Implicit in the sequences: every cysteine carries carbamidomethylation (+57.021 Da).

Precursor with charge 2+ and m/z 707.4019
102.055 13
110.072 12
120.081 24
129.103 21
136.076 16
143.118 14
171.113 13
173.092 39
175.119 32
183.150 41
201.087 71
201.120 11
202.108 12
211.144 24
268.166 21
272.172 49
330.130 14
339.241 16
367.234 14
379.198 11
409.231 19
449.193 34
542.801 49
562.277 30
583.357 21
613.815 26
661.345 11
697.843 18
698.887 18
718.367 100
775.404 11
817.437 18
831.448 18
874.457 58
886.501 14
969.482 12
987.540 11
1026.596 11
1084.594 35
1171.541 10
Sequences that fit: {"RVLVDLPNFQGR": "90%"}
Modified residues: none; Cleavages seen: 3 of 11; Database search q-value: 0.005; From protein: FtsH protease (FTSH, D8LBE1); Position in protein: 430-441; Neutral mass: 1412.789 Da
Ion assignments: imm(F) (120.081), y1 (175.119), b5 (583.357), precursor-NH3²⁺ (698.887), y6 (718.367), y7 (831.448)

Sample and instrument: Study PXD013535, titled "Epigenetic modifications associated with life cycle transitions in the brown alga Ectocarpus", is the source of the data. The sample was obtained from Ectocarpus siliculosus. The sample: strain: Ec32; material: histones from isolated nuclei; extract: acid-extracted histones, SDS-PAGE gel band, protease digest. Peptides were produced with trypsin as the protease. Peptides were fragmented with HCD and the spectra were recorded on Q Exactive HF-X.